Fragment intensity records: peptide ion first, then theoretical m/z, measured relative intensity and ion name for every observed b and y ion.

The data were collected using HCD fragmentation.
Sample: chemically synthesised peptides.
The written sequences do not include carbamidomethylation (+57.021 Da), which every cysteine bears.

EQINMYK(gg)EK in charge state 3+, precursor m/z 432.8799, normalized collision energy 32
147.1128 Th, 280 = y1 | 258.1085 Th, 230 = b2 | 276.1554 Th, 250 = y2
371.1925 Th, 70 = b3 | 485.2354 Th, 110 = b4 | 518.2933 Th, 1000 = y3
616.2759 Th, 80 = b5 | 681.3566 Th, 570 = y4 | 812.3971 Th, 190 = y5
926.4400 Th, 120 = y6

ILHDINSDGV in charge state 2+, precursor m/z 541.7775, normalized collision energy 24
118.0863 Th, 200 = y1 | 175.1077 Th, 800 = y2 | 454.7273 Th, 200 = b8²⁺
483.2380 Th, 400 = b9²⁺ | 592.3453 Th, 400 = b5 | 706.3882 Th, 400 = b6
793.4203 Th, 200 = b7 | 908.4472 Th, 1000 = b8 | 965.4687 Th, 800 = b9

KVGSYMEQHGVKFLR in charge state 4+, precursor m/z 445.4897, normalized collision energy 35
175.1190 Th, 613 = y1 | 218.1394 Th, 43 = y3²⁺ | 228.1707 Th, 65 = b2
282.1868 Th, 32 = y4²⁺ | 285.1921 Th, 43 = b3 | 286.1766 Th, 11 = y7³⁺
288.2030 Th, 505 = y2 | 331.7210 Th, 22 = y5²⁺ | 360.2318 Th, 75 = y6²⁺
372.2242 Th, 236 = b4 | 373.1747 Th, 22 = b10³⁺ | 415.5571 Th, 22 = y10³⁺
428.7612 Th, 1000 = y7²⁺ | 435.2714 Th, 559 = y3 | 469.9116 Th, 43 = y11³⁺
492.7905 Th, 129 = y8²⁺ | 535.2875 Th, 366 = b5 | 557.3118 Th, 570 = y9²⁺
559.2584 Th, 54 = b10²⁺ | 563.3664 Th, 430 = y4 | 622.8320 Th, 570 = y10²⁺
662.4348 Th, 161 = y5 | 704.3637 Th, 129 = y11²⁺ | 719.4563 Th, 881 = y6
747.8798 Th, 43 = y12²⁺ | 776.3904 Th, 118 = y13²⁺ | 856.5152 Th, 323 = y7
923.4291 Th, 22 = b8 | 984.5737 Th, 65 = y8 | 1113.6163 Th, 43 = y9

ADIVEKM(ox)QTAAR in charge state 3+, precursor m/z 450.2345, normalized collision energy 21
187.0713 Th, 110 = b2 | 246.1561 Th, 10 = y2 | 300.1554 Th, 130 = b3
317.1932 Th, 40 = y3 | 399.2238 Th, 40 = b4 | 411.2185 Th, 100 = y7²⁺
418.2408 Th, 40 = y4 | 475.7398 Th, 490 = y8²⁺ | 516.7551 Th, 50 = b9²⁺
525.2740 Th, 1000 = y9²⁺ | 528.2664 Th, 10 = b5 | 546.2994 Th, 30 = y5
581.8161 Th, 500 = y10²⁺ | 639.3295 Th, 170 = y11²⁺ | 693.3348 Th, 20 = y6

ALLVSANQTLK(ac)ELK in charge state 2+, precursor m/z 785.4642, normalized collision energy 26
147.1128 Th, 60 = y1 | 185.1284 Th, 350 = b2 | 260.1969 Th, 70 = y2
298.2125 Th, 730 = b3 | 389.2395 Th, 90 = y3 | 397.2809 Th, 130 = b4
484.3130 Th, 50 = b5 | 508.2928 Th, 20 = y8²⁺ | 543.8113 Th, 10 = y9²⁺
555.3501 Th, 20 = b6 | 559.3450 Th, 140 = y4 | 587.3273 Th, 40 = y10²⁺
636.8615 Th, 100 = y11²⁺ | 669.3930 Th, 10 = b7 | 672.4291 Th, 80 = y5
693.4036 Th, 70 = y12²⁺ | 773.4767 Th, 160 = y6 | 797.4516 Th, 20 = b8
898.4993 Th, 10 = b9 | 901.5353 Th, 100 = y7 | 1015.5782 Th, 300 = y8
1086.6154 Th, 270 = y9 | 1173.6473 Th, 1000 = y10 | 1181.6888 Th, 10 = b11
1272.7158 Th, 290 = y11 | 1385.7998 Th, 60 = y12

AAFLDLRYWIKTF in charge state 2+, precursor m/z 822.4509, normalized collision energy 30
143.0815 Th, 130 = b2 | 166.0863 Th, 170 = y1 | 267.1339 Th, 520 = y2
290.1499 Th, 530 = b3 | 394.2267 Th, 20 = b7²⁺ | 395.2289 Th, 690 = y3
403.2340 Th, 70 = b4 | 508.3130 Th, 80 = y4 | 518.2609 Th, 70 = b5
563.8240 Th, 60 = y8²⁺ | 568.7980 Th, 90 = b9²⁺ | 625.3400 Th, 30 = b10²⁺
631.3450 Th, 20 = b6 | 677.8795 Th, 40 = y10²⁺ | 689.3875 Th, 20 = b11²⁺
694.3923 Th, 20 = y5 | 739.9114 Th, 650 = b12²⁺ | 751.4138 Th, 80 = y11²⁺
786.9323 Th, 50 = y12²⁺ | 787.4461 Th, 190 = b7 | 857.4556 Th, 20 = y6
950.5094 Th, 200 = b8 | 1013.5567 Th, 60 = y7 | 1126.6407 Th, 140 = y8
1136.5887 Th, 530 = b9 | 1241.6677 Th, 190 = y9 | 1249.6729 Th, 1000 = b10
1354.7518 Th, 100 = y10 | 1377.7678 Th, 290 = b11 | 1501.8202 Th, 30 = y11

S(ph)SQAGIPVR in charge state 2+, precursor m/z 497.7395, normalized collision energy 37
175.1190 Th, 210 = y1 | 274.1874 Th, 20 = y2 | 371.2401 Th, 520 = y3
383.0963 Th, 50 = b3 | 484.3242 Th, 60 = y4 | 541.3456 Th, 520 = y5
612.3828 Th, 1000 = y6 | 740.4413 Th, 50 = y7 | 827.4734 Th, 30 = y8

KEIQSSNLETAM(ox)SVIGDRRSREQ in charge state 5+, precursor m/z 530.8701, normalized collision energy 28
147.0764 Th, 169 = y1 | 250.1474 Th, 39 = b4²⁺ | 258.1448 Th, 26 = b2
277.8230 Th, 65 = y6³⁺ | 371.2289 Th, 117 = b3 | 394.2009 Th, 13 = b7²⁺
416.2308 Th, 169 = y6²⁺ | 434.9006 Th, 13 = y11³⁺ | 450.7429 Th, 39 = b8²⁺
483.9124 Th, 65 = y12³⁺ | 499.2875 Th, 91 = b4 | 502.2550 Th, 52 = y8²⁺
507.5915 Th, 169 = y13³⁺ | 515.2642 Th, 39 = b9²⁺ | 541.2740 Th, 1000 = y14³⁺
558.7971 Th, 26 = y9²⁺ | 584.2882 Th, 740 = y15³⁺ | 586.3195 Th, 117 = b5
601.3066 Th, 39 = b11²⁺ | 621.9829 Th, 351 = y16³⁺ | 651.8473 Th, 39 = y11²⁺
659.9972 Th, 299 = y17³⁺ | 673.3515 Th, 65 = b6 | 689.0079 Th, 65 = y18³⁺
718.0186 Th, 39 = y19³⁺ | 718.3403 Th, 26 = b13²⁺ | 725.3650 Th, 39 = y12²⁺
787.3945 Th, 208 = b7 | 875.9286 Th, 26 = y15²⁺ | 900.4785 Th, 52 = b8